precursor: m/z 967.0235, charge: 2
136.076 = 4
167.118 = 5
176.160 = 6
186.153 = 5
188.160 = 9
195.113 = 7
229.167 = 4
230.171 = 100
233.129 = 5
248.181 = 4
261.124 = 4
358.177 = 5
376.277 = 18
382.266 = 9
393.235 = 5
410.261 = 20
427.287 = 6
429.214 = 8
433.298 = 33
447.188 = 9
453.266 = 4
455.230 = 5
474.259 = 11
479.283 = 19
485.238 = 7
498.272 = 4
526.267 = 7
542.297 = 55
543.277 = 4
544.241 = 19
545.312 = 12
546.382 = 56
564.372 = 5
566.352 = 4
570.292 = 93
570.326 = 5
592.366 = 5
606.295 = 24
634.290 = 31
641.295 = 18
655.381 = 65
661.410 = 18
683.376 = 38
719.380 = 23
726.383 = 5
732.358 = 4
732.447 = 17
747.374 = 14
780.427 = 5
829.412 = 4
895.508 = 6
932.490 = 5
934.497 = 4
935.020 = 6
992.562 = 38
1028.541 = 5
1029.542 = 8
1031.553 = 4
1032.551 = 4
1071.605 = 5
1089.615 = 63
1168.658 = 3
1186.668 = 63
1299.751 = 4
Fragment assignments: 136.076 is Imm-Y; 230.171 is whole tag; 358.177 is PPY internal; 376.277 is y1; 410.261 is b2-CH4SO; 429.214 is PPYA internal; 433.298 is y2; 447.188 is PYAD internal; 455.230 is PPPY internal; 474.259 is b2; 526.267 is PPPYA internal; 544.241 is PPYAD internal; 545.312 is y8^2; 546.382 is y3; 570.292 is b3-CH4SO; 606.295 is a3; 634.290 is b3; 641.295 is PPPYAD internal; 661.410 is y4; 683.376 is b4-CH4SO; 719.380 is a4; 732.447 is y5; 747.374 is b4; 780.427 is b5-CH4SO; 895.508 is y6; 935.020 is parent-CH4SO^2; 992.562 is y7; 1071.605 is y8-H2O; 1089.615 is y8; 1168.658 is y9-H2O; 1186.668 is y9; 1299.751 is y10
Possible sequences:
1. (+229.16)-PM(+15.99)C(+57.02)IPPPYADLGK(+229.16), 80%
2. (+229.16)-P(+15.99)MC(+57.02)IPPPYADLGK(+229.16), 15%
Neutral mass: 1932.032 Da

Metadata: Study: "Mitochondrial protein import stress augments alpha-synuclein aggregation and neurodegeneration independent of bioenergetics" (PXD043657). Sample from Mus musculus. Sample conditions: material: spinal cord, Triton X-100 insoluble fraction; extract: 0.5% Triton X-100 insoluble fraction. Protease used: trypsin. Spectra were acquired on Orbitrap Fusion Lumos.